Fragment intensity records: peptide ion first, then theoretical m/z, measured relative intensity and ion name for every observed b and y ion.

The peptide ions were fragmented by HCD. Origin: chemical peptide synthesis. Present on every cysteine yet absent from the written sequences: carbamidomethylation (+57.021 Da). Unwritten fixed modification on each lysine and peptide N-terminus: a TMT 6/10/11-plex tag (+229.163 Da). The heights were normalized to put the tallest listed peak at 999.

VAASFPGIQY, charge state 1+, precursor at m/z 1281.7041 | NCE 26
(310.140,20) <y2>
(329.239,60) <b1>
(400.276,80) <b2>
(471.313,160) <b3>
(558.345,300) <b4>
(577.298,390) <y5>
(705.413,999) <b5>
(724.366,110) <y6>
(802.466,30) <b6>
(811.398,10) <y7>
(859.488,140) <b7>
(953.473,40) <y9>
(972.572,490) <b8>
(1100.630,350) <b9>

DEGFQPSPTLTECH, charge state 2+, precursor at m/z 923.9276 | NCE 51
(156.077,999) <y1>
(316.107,140) <y2>
(345.197,500) <b1>
(445.150,10) <y3>
(474.240,380) <b2>
(531.261,689) <b3>
(546.198,20) <y4>
(678.330,380) <b4>
(806.388,230) <b5>
(903.441,10) <b6>
(990.473,10) <b7>

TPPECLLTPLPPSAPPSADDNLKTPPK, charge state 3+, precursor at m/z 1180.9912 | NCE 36
(331.218,250) <b1>
(376.276,300) <y1>
(473.328,160) <y2>
(514.847,50) <y5²⁺>
(570.381,689) <y3>
(628.411,320) <y7²⁺>
(654.366,140) <b4>
(671.429,220) <y4>
(685.924,180) <y8²⁺>
(743.438,40) <y9²⁺>
(814.397,210) <b5>
(870.998,70) <y12²⁺>
(919.525,999) <y13²⁺>
(927.481,370) <b6>
(955.043,110) <y14²⁺>
(998.559,80) <y15²⁺>
(1028.687,80) <y5>
(1040.565,390) <b7>
(1047.086,190) <y16²⁺>
(1095.612,979) <y17²⁺>
(1141.612,599) <b8>
(1200.681,110) <y19²⁺>
(1238.665,70) <b9>
(1251.204,70) <y20²⁺>
(1255.814,120) <y7>
(1351.749,549) <b10>
(1370.841,80) <y8>
(1703.924,50) <b14>
(1740.990,70) <y12>
(1838.042,90) <y13>